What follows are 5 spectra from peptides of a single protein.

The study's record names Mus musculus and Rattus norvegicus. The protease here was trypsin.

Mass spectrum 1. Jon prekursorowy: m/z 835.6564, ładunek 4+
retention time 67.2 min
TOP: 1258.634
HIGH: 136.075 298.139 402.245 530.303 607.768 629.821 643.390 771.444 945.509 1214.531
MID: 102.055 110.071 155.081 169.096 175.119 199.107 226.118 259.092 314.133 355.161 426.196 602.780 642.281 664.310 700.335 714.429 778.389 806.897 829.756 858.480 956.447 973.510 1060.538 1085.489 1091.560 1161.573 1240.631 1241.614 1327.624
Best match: LPHN(deam)ATTGYEELLSEAGPAEPTDSSGALQGGLR (prob. 0.85)
What each peak is: 102.055 = immonium E; 110.071 = immonium H; 136.075 = immonium Y; 155.081 = int(GP); 169.096 = int(PA); 175.119 = y1; 199.107 = int(PT); 226.118 = int(AGP); 259.092 = int(EE); 298.139 = int(PAE); 314.133 = int(PTD); 355.161 = int(EAGP); 402.245 = y4; 530.303 = y5; 607.768 = b11++; 629.821 = y13++; 643.390 = y6; 664.310 = b12++; 714.429 = y7; 771.444 = y8; 778.389 = y16++; 806.897 = y17++; 858.480 = y9; 945.509 = y10; 956.447 = b9; 1060.538 = y11; 1085.489 = b10; 1161.573 = y12; 1214.531 = b11; 1240.631 = y13-H2O; 1258.634 = y13; 1327.624 = b12

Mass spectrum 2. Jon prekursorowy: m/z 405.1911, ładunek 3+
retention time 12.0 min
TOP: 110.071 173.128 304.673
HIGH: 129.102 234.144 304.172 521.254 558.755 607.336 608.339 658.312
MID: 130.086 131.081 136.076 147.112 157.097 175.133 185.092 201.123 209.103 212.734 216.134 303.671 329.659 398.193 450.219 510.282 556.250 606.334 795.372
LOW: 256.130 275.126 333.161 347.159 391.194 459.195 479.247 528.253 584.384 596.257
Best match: PSAYHHASESK (prob. 0.99)
What each peak is: 110.071 = immonium H; 129.102 = y1-H2O; 130.086 = y1-NH3; 136.076 = immonium Y; 147.112 = y1; 157.097 = a2; 185.092 = b2; 209.103 = int(HA); 216.134 = y2-H2O; 234.144 = y2; 256.130 = b3; 275.126 = int(HH); 329.659 = y6++; 347.159 = b6++; 398.193 = y7++; 450.219 = y4; 459.195 = int(SAYH); 521.254 = y5; 528.253 = a5; 556.250 = b5; 558.755 = y10++; 658.312 = y6; 795.372 = y7

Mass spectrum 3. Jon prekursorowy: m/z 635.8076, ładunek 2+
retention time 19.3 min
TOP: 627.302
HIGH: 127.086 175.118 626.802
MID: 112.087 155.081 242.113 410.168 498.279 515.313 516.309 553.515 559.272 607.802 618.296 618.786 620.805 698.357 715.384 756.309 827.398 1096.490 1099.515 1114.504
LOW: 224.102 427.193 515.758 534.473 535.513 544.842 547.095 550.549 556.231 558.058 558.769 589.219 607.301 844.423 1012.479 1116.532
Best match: GPSGQEAESPRR (prob. 0.99)
What each peak is: 112.087 = immonium R-NH3; 127.086 = a2; 155.081 = b2; 175.118 = y1; 224.102 = b3-H2O; 242.113 = b3; 410.168 = b5-NH3; 427.193 = b5; 498.279 = y4-NH3; 515.313 = y4; 516.309 = y4 isotope; 556.231 = b6; 558.769 = y10++; 607.301 = y11++; 607.802 = y11++ isotope; 626.802 = parent-H2O++; 627.302 = parent-NH3++; 698.357 = y6-NH3; 715.384 = y6; 756.309 = b8; 827.398 = y7-NH3; 844.423 = y7; 1012.479 = y9-NH3; 1096.490 = b11; 1099.515 = y10-NH3; 1116.532 = y10

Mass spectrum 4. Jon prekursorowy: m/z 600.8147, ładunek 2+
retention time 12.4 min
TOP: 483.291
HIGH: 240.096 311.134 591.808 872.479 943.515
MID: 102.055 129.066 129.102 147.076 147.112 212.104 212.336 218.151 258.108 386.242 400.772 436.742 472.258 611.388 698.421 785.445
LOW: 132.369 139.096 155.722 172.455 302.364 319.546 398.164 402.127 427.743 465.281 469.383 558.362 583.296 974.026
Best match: EQASSSKPPAAK (prob. 0.99)
What each peak is: 102.055 = a1; 129.102 = y1-H2O; 147.112 = y1; 218.151 = y2; 240.096 = b2-H2O; 258.108 = b2; 311.134 = b3-H2O; 386.242 = y4; 398.164 = b4-H2O; 427.743 = y9-H2O++; 436.742 = y9++; 472.258 = y10++; 483.291 = y5; 591.808 = parent-H2O++; 611.388 = y6; 698.421 = y7; 785.445 = y8; 872.479 = y9; 943.515 = y10

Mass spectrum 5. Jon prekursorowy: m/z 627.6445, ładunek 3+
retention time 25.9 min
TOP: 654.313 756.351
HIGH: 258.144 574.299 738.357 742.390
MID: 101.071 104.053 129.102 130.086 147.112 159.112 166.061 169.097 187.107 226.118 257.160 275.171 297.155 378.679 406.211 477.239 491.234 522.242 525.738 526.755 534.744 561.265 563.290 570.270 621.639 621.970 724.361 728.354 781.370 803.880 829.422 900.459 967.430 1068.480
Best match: (fo)-HEARPHPQASPAPAMQK (prob. 0.90)
What each peak is: 101.071 = immonium Q; 104.053 = immonium M; 129.102 = y1-H2O; 130.086 = y1-NH3; 147.112 = y1; 166.061 = b1; 169.097 = int(PA); 226.118 = int(PQ); 257.160 = y2-H2O; 258.144 = y2-NH3; 275.171 = y2; 297.155 = int(PQA); 378.679 = b6++; 406.211 = y3; 491.234 = b8++; 522.242 = b4; 526.755 = b9++; 561.265 = b10-H2O++; 563.290 = y11++; 570.270 = b10++; 574.299 = y5; 621.639 = parent-H2O+++; 621.970 = parent-NH3+++; 654.313 = b12++; 728.354 = a6; 738.357 = b14++; 742.390 = y7; 756.351 = b6; 803.880 = b15++; 829.422 = y8; 900.459 = y9

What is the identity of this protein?
Protein bassoon (Bsn, O88737, Mus musculus).